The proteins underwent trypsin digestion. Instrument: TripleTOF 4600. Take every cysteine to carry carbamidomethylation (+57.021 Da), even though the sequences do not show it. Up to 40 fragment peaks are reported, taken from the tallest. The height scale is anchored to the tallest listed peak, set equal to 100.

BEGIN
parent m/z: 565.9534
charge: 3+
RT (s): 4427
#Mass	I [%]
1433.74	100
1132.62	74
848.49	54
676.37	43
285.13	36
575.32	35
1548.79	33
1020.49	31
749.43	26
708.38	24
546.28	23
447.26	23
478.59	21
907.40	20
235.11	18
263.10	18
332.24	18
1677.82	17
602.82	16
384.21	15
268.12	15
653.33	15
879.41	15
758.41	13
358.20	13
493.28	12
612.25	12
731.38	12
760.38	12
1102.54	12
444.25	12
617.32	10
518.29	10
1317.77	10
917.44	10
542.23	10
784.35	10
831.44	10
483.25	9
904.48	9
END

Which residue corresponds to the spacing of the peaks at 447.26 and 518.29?
The residue mass of alanine (A) is 71.04, which matches the gap of 71.03.

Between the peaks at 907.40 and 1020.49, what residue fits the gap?
Delta = 113.09; match: leucine or isoleucine (L/I) (residue mass 113.08).

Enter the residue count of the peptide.
15 amino acid residues.

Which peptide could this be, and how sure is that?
{"FDPERDFLTGADGKK": "99%"}

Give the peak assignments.
235.11 a2, 263.10 b2, 447.26 y4, 518.29 y5, 575.32 y6, 676.37 y7, 708.38 y13-H2O(2+), 879.41 a7, 907.40 b7, 1020.49 b8, 1433.74 y13, 1548.79 y14